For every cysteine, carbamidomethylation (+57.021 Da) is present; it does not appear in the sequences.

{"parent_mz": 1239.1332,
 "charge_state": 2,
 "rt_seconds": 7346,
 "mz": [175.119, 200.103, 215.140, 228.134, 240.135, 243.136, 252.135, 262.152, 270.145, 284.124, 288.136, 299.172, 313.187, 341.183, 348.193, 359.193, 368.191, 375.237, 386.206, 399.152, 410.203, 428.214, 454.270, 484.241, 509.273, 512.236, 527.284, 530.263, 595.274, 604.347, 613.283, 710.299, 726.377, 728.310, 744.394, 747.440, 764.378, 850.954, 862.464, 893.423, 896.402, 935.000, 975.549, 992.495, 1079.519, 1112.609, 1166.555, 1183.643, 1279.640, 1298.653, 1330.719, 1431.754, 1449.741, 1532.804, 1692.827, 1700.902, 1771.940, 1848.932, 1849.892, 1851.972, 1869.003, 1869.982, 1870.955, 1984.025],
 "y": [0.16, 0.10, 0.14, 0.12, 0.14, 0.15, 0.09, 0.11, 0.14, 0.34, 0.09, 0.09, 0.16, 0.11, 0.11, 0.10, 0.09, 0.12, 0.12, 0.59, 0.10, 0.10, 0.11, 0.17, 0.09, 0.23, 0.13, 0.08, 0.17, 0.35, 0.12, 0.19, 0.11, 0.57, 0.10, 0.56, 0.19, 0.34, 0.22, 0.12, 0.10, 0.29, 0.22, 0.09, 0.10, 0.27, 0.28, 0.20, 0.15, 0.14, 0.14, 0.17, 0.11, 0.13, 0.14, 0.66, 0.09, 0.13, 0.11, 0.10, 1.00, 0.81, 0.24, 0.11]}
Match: LEVGMVGVNEGLISSVECPFGGVK
Match probability: 99%
Modifications: only the fixed ones
Elemental formula: C108H177N27O35S2
Calculated monoisotopic mass: 2476.2342 Da
Explained intensity: 17%
Backbone bonds with an ion: 12 of 23
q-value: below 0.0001
Taxon: Felis catus
Order not shown by the fragments: L1-E2, V3-M5, G7-V8, N9-E10, G11-L12, P19-K24
Identified fragments: a2 215.140 | b2 243.136 | b5 530.263 | y6 604.347 | y7 764.378 | y8 893.423 | y9 992.495 | y10 1079.519 | y11 1166.555 | y12 1279.640 | y14-H2O 1431.754 | y14 1449.741 | y16 1692.827 | y18 1848.932
Another precursor seems to contribute: GSITSVQAIYVPADDLTDPAPATTFAHLDATTVLSR (3+, m/z 1238.99): y1 175.119 | y2 262.152 | b4 359.193 | y3 375.237 | b8 744.394 | y7 747.440 | y8 862.464 | y9 975.549 | y10 1112.609 | y11 1183.643 | y12 1330.719 | y14 1532.804 | y16 1700.902 | y17 1771.940 | y18 1869.003 | y19 1984.025

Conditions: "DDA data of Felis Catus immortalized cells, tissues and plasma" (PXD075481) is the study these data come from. Taxonomy: Felis catus. The sample: material: brain tissue; health: healthy. The peptides result from digestion with trypsin. Fragment spectra were generated by HCD and measured on Q Exactive HF.